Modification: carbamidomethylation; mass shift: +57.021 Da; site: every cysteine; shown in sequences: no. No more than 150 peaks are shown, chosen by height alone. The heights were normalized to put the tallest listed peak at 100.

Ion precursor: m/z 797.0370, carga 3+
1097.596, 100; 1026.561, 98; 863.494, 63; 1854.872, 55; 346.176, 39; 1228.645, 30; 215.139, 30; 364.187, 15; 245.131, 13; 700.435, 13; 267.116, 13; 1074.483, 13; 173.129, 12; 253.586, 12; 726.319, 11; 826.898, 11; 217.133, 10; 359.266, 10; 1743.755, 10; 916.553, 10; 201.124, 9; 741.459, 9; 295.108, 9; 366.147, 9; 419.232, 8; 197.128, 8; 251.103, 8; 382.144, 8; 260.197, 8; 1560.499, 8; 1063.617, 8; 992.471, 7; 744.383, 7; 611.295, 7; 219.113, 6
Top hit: ELYESDLDRLSDNLDYAMAR (0.90)
Calculated mass: 2388.0904 Da | Error: -0.5 ppm | Explained intensity: 17% | Bond coverage: 5 of 19 | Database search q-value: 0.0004 | Organism: Nematostella vectensis
Labelled peaks:
  215.139 a2
  611.295 y5
  726.319 y6
  826.898 y14²⁺
  992.471 y17²⁺
  1854.872 y16

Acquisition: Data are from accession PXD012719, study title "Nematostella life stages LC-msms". The analysed material came from Nematostella vectensis. Proteins were proteolysed with trypsin. Instrument of acquisition: Q Exactive. Multiply charged fragments may be listed at their singly charged m/z, since the data were charge-deconvoluted.